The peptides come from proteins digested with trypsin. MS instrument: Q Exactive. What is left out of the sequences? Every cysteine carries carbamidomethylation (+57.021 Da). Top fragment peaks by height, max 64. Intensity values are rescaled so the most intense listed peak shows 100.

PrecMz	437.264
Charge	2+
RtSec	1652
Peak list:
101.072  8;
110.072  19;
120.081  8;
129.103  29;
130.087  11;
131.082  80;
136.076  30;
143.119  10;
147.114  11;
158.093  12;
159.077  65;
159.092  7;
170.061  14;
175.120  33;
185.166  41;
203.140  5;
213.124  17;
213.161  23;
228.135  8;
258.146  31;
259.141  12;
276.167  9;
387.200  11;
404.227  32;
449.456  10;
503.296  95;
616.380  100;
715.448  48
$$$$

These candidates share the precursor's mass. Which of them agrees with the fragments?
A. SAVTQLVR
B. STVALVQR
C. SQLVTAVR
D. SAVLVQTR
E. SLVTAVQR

D, that is, SAVLVQTR. For the b and y ions, the match counts are 5 for A, 1 for B, 1 for C, 8 for D and 1 for E.

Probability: 99%
Labelled peaks:
- 101.072: immonium Q
- 131.082: a2
- 158.093: y1-NH3
- 159.077: b2
- 175.120: y1
- 185.166: internal VL-CO
- 213.161: internal VL
- 228.135: internal VQ
- 258.146: b3
- 259.141: y2-NH3
- 276.167: y2
- 387.200: y3-NH3
- 404.227: y3
- 503.296: y4
- 616.380: y5
- 715.448: y6